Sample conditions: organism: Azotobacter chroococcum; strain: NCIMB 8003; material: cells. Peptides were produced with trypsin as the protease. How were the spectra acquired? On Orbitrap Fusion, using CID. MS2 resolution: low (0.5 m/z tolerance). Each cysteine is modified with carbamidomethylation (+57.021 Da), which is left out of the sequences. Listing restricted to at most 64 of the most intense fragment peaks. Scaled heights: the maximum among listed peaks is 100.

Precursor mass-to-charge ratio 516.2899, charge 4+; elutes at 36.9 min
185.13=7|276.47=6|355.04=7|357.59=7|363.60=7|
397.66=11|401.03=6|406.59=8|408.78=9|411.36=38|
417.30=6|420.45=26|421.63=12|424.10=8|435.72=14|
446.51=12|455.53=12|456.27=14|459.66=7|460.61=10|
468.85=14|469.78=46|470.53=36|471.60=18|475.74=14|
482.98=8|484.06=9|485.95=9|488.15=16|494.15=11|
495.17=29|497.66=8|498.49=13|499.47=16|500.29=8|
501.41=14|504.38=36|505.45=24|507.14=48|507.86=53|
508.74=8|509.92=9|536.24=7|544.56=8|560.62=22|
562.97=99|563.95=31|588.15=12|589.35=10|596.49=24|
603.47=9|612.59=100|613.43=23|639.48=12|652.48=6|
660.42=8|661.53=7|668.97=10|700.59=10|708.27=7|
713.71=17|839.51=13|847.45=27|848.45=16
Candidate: VRGGLGVSIVSTNKGVM(ox)TDR - 98%
Mods: oxidation on M17
Calculated mass: 2061.1001 Da
Explained intensity: 37%
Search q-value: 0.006
Observed mass: 2061.130 Da
Fragment assignments:
185.13=7 "n/a"|276.47=6 "n/a"|355.04=7 "n/a"|357.59=7 "n/a"|363.60=7 "n/a"|
397.66=11 "n/a"|401.03=6 "n/a"|406.59=8 "n/a"|408.78=9 "y11+++"|411.36=38 "n/a"|
417.30=6 "n/a"|420.45=26 "b9++"|421.63=12 "n/a"|424.10=8 "n/a"|435.72=14 "n/a"|
446.51=12 "y12+++"|455.53=12 "n/a"|456.27=14 "n/a"|459.66=7 "n/a"|460.61=10 "n/a"|
468.85=14 "y8++"|469.78=46 "b10++"|470.53=36 "n/a"|471.60=18 "n/a"|475.74=14 "n/a"|
482.98=8 "n/a"|484.06=9 "n/a"|485.95=9 "n/a"|488.15=16 "n/a"|494.15=11 "n/a"|
495.17=29 "n/a"|497.66=8 "n/a"|498.49=13 "n/a"|499.47=16 "n/a"|500.29=8 "n/a"|
501.41=14 "n/a"|504.38=36 "b11-H2O++"|505.45=24 "n/a"|507.14=48 "n/a"|507.86=53 "n/a"|
508.74=8 "n/a"|509.92=9 "n/a"|536.24=7 "n/a"|544.56=8 "n/a"|560.62=22 "n/a"|
562.97=99 "y10++"|563.95=31 "n/a"|588.15=12 "n/a"|589.35=10 "n/a"|596.49=24 "n/a"|
603.47=9 "n/a"|612.59=100 "y11++"|613.43=23 "n/a"|639.48=12 "b7"|652.48=6 "n/a"|
660.42=8 "n/a"|661.53=7 "n/a"|668.97=10 "y12++"|700.59=10 "n/a"|708.27=7 "n/a"|
713.71=17 "b15++"|839.51=13 "b9"|847.45=27 "y16++"|848.45=16 "n/a"